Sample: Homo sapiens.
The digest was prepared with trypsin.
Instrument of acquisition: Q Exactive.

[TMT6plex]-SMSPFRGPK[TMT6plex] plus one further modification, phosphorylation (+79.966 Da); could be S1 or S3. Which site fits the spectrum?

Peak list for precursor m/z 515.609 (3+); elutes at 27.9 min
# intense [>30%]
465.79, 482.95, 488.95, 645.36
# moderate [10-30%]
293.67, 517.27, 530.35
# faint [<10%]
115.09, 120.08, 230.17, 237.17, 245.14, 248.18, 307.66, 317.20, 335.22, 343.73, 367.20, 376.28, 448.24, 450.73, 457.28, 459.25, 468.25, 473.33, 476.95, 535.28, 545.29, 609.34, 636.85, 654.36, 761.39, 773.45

Modification at S3 explains b1 at 317.20 and b2 at 448.24; modification at S1 does not. The peptide is [TMT6plex]-SMS[Phospho]PFRGPK[TMT6plex]; the site is S3.

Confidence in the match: 0.99
Ions assigned: 482.95 (precursor-H3PO4³⁺); 465.79 (y6²⁺); 517.27 (b3-H3PO4); 530.35 (y3); 230.17 (cleaved tag); 459.25 (b6-H3PO4²⁺); 473.33 (y2); 376.28 (y1); 317.20 (b1); 343.73 (y4²⁺); 448.24 (b2); 761.39 (b5-H3PO4); 335.22 (y4-NH3²⁺); 457.28 (y6-NH3²⁺); 237.17 (y2²⁺); 120.08 (F immonium)